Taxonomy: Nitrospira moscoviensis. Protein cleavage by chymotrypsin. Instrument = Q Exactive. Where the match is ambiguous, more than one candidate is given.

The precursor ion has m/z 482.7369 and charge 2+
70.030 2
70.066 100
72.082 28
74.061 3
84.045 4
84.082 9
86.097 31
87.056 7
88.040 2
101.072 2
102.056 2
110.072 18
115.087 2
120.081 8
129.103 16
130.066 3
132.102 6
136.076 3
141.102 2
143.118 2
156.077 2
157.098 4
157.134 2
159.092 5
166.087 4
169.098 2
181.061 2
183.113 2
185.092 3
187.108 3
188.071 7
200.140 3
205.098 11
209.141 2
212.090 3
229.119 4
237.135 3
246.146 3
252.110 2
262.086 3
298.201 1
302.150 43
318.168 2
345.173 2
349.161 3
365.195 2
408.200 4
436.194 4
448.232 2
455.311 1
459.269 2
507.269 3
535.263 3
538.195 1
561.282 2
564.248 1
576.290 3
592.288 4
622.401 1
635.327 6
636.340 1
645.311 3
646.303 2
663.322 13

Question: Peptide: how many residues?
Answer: A total of 9 residues.

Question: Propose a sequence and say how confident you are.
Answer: SPNHVGAPW - 0.99

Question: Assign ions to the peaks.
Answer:
imm(P)	70.07
imm(V)	72.08
imm(N)	87.06
imm(H)	110.07
internal AP-CO	141.10
a2	157.10
imm(W)	159.09
internal AP	169.10
b2	185.09
y1	205.10
internal HV-CO	209.14
internal HV	237.14
internal NH	252.11
y2	302.15
internal PNH	349.16
internal HVGA	365.20
a4	408.20
b4	436.19
internal PNHV	448.23
a5	507.27
b5	535.26
internal PNHVGA	576.29
b6	592.29
a7	635.33
b7-H2O	645.31
b7	663.32

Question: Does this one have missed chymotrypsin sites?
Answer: There are none.

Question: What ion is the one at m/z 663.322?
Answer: m/z 663.322 is assigned as b7, that is, the first 7 residues (SPNHVGA), charge 1+.

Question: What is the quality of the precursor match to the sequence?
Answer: Error in ppm: +3.1 (calculated m/z 482.7354).